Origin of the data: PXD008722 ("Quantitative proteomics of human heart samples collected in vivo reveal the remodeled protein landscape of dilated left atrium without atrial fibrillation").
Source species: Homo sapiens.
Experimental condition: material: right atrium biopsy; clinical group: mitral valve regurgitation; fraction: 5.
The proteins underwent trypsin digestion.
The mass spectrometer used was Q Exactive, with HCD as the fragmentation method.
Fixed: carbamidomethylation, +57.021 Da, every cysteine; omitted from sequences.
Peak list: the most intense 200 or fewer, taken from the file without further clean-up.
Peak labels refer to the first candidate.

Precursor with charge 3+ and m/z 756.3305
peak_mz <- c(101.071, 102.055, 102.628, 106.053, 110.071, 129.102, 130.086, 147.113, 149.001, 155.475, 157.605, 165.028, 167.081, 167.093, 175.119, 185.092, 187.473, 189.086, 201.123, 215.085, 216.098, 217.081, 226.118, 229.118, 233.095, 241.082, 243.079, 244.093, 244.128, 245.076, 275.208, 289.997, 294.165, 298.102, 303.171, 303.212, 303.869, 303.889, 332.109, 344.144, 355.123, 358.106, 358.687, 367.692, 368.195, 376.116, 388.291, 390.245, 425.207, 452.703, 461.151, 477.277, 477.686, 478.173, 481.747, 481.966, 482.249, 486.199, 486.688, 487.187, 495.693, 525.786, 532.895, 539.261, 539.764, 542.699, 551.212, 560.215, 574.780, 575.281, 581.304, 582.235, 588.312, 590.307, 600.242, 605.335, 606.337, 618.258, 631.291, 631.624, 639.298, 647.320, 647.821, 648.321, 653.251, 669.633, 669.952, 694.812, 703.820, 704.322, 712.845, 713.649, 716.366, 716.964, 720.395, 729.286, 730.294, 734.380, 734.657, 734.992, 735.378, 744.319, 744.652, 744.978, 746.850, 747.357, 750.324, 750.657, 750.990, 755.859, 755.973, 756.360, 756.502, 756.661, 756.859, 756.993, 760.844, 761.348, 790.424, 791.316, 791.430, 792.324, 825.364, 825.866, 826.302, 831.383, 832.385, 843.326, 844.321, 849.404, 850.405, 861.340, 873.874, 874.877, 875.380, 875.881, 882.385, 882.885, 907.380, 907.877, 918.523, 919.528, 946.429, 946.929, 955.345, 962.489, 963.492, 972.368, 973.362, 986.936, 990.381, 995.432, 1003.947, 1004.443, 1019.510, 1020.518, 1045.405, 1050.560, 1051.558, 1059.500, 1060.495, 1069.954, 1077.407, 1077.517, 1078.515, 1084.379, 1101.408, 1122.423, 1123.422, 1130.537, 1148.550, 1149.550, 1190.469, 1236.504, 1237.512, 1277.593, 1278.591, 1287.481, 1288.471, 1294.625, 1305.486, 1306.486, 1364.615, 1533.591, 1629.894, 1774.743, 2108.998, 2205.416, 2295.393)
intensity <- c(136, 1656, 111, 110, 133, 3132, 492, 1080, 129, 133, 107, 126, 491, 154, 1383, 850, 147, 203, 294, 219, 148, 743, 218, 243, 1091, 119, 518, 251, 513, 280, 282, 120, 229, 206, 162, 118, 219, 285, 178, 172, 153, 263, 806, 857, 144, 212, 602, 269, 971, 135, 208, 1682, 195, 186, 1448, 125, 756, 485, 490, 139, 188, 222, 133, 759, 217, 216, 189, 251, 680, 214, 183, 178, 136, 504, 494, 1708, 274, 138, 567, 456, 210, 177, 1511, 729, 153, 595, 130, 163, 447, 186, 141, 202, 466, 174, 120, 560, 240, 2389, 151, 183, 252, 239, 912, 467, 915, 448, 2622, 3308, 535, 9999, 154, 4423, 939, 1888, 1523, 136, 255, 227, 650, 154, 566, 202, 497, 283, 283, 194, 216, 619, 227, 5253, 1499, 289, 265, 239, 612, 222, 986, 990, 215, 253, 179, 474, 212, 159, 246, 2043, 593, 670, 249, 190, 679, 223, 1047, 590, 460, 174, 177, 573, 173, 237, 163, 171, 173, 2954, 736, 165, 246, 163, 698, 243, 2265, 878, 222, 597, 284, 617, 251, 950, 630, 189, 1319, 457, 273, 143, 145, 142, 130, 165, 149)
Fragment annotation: y1 at 175.119; y2 at 303.212; y3 at 390.245; y4 at 477.277; y5 at 605.335; y5++ at 303.171; y6 at 734.380; y6++ at 367.692; y7 at 849.404; y7++ at 425.207; y8 at 962.489; y8++ at 481.747; y9 at 1077.517; y9++ at 539.261; y10 at 1148.550; y10++ at 574.780; y11 at 1277.593; y11++ at 639.298; y12++ at 703.820; y13++ at 760.844; y14++ at 825.364; y15++ at 882.385; y16++ at 946.429; y16+++ at 631.291; y17++ at 1003.947; y17+++ at 669.633; b3 at 376.116; b5 at 618.258; b7 at 861.340; b8 at 990.381; b8++ at 495.693; b9++ at 560.215; b10 at 1190.469; b11 at 1305.486; b11++ at 653.251; b13 at 1533.591; y5-NH3 at 588.312; y5-H2O++ at 294.165; y6-H2O at 716.366; y6-H2O++ at 358.687; y7-NH3 at 832.385; y9-H2O at 1059.500; y10-H2O at 1130.537; y12-H2O++ at 694.812; y15-NH3++ at 873.874; y17-NH3++ at 995.432; b2-H2O at 243.079; b3-H2O at 358.106; b4-H2O at 486.199; b4-NH3++ at 244.093; b5-H2O at 600.242; b6-H2O at 729.286; b7-H2O at 843.326; b8-H2O at 972.368; b8-H2O++ at 486.688; b9-H2O at 1101.408; b9-H2O++ at 551.212; b11-H2O at 1287.481; a1 at 102.055; a2 at 233.095; p-H2O+++ at 750.324; internal-DL-CO at 201.123; internal-QS at 216.098; internal-DL at 229.118; internal-DK at 244.128; internal-DE at 245.076; internal-DLD at 344.144; Q immonium at 101.071; y6++ M+1 at 368.195; y8++ M+1 at 482.249; b8-H2O++ M+1 at 487.187; y9++ M+1 at 539.764; y10++ M+1 at 575.281; y5 M+1 at 606.337; y16+++ M+1 at 631.624; y12++ M+1 at 704.322; b6-H2O M+1 at 730.294; y6 M+1 at 735.378; p-H2O+++ M+1 at 750.657; p-H2O+++ M+2 at 750.990; y13++ M+1 at 761.348; y14++ M+1 at 825.866; y7 M+1 at 850.405; y15++ M+1 at 882.885; y16++ M+1 at 946.929; y8 M+1 at 963.492; y17++ M+1 at 1004.443; y9-H2O M+1 at 1060.495; y9 M+1 at 1078.515; y10 M+1 at 1149.550; y11 M+1 at 1278.591; b11 M+1 at 1306.486
Call: EMDKNENEEADLDEQSSKR - 0.99
Formula: C88H143N27O41S; Monoisotopic mass: 2265.9655 Da; Bond coverage: 17 of 18; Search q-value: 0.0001; Source protein: Protein phosphatase 1 regulatory subunit 12B (PPP1R12B, O60237); Protein positions: 774-792; Protein's organism: Homo sapiens; Observed mass: 2265.970 Da
Probably mixed in: SEDEMKASEDLKK [z=2] - y1 at 147.113; b2 at 217.081; y2 at 275.208; b3 at 332.109; y3 at 388.291; b4 at 461.151; y7 at 790.424; y8 at 918.523; b10 at 1122.423